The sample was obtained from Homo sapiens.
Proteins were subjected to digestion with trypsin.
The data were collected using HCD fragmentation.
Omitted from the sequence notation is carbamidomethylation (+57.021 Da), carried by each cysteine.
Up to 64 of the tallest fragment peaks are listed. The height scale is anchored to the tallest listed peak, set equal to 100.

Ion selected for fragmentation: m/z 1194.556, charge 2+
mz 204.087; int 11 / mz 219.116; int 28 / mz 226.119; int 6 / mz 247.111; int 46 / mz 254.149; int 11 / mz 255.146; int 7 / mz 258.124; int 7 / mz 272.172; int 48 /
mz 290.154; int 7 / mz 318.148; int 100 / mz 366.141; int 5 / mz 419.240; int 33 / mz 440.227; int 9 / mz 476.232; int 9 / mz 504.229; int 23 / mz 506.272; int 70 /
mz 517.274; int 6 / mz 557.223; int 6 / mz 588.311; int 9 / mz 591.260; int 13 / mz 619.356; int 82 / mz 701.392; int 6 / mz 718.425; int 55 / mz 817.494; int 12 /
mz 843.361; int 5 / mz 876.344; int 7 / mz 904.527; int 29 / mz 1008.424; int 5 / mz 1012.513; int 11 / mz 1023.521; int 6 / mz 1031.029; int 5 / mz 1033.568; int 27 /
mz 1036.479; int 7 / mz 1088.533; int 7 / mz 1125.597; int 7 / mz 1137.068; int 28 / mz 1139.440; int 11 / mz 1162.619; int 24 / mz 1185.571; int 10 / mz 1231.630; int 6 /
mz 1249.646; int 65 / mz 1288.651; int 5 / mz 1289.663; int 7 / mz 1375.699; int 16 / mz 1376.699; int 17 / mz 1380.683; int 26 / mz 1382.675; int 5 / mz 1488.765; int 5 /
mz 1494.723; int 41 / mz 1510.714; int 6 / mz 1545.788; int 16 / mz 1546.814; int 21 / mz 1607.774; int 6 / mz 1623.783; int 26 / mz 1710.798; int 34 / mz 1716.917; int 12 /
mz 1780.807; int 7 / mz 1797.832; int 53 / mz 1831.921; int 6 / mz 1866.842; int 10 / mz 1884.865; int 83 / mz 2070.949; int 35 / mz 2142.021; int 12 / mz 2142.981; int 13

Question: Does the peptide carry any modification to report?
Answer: The answer is yes: oxidation on M1.

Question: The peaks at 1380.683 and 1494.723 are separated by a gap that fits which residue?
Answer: The interval measures 114.040 and matches asparagine (N), residue mass 114.043.

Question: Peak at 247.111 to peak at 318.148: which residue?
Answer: The spacing of 71.037 matches alanine (A), whose residue mass is 71.037.

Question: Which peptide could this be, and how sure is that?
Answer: M[Oxidation]VAWSSSENMSEESVVLSFPR [0.99]

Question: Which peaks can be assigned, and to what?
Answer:
ion	m/z
a2	219.12
b2	247.11
b3-CH4SO	254.15
y2-NH3	255.15
internal AW	258.12
y2	272.17
a3	290.15
b3	318.15
y3	419.24
b4-CH4SO	440.23
a4	476.23
b4	504.23
y4	506.27
b5	591.26
y5	619.36
y6-NH3	701.39
y6	718.43
y7	817.49
y8	904.53
y9	1033.57
b10	1139.44
y10	1162.62
y11-H2O	1231.63
y11	1249.65
y12	1380.68
y13	1494.72
y14	1623.78
y15	1710.80
y16-NH3	1780.81
y16	1797.83
y17-H2O	1866.84
y17	1884.87
y18	2070.95